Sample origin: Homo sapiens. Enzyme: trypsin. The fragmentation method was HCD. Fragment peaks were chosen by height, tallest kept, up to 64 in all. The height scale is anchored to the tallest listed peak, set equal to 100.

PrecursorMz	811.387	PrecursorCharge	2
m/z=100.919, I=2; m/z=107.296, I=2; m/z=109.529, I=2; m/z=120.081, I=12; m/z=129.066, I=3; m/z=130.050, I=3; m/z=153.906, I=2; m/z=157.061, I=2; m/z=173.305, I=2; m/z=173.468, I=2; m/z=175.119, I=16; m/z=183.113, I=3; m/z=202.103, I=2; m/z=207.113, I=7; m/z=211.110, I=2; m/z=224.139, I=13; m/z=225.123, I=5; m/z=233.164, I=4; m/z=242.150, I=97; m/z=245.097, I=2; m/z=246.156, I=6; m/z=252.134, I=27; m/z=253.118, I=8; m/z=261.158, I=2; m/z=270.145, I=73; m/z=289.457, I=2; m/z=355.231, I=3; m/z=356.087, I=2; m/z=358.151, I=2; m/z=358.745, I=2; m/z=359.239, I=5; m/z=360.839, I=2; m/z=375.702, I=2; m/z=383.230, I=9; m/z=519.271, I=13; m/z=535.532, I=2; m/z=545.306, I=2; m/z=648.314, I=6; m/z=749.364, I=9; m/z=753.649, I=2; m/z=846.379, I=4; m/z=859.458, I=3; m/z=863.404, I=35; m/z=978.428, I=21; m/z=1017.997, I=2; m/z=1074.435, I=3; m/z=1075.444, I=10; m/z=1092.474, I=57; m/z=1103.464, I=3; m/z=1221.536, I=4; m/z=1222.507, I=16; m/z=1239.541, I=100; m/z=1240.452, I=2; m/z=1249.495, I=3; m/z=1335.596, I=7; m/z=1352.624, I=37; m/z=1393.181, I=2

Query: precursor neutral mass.
That works out to 1620.759 Da: (m/z − 1.00728) × 2.

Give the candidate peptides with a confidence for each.
1. (ac)-NLLFNDNTEC(cam)LAR	high, 99%

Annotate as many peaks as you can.
immonium F 120.081 | a(1) 129.066 | b(1) 157.061 | y(1) 175.119 | internal LF-CO 233.164 | a(2) 242.150 | y(2) 246.156 | b(2)-H2O 252.134 | b(2)-NH3 253.118 | internal LF 261.158 | b(2) 270.145 | a(3) 355.231 | y(3) 359.239 | b(3) 383.230 | y(4) 519.271 | y(5) 648.314 | y(6) 749.364 | y(7)-NH3 846.379 | y(7) 863.404 | y(8) 978.428 | y(9)-NH3 1075.444 | y(9) 1092.474 | y(10)-H2O 1221.536 | y(10)-NH3 1222.507 | y(10) 1239.541 | y(11)-NH3 1335.596 | y(11) 1352.624

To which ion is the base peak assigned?
The peak at m/z 1239.541 is y(10): the last 10 residues (FNDNTECLAR), charge 1+.

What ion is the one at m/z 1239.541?
The peak at m/z 1239.541 is the ion y(10), which here means the last 10 residues (FNDNTECLAR), charge 1+.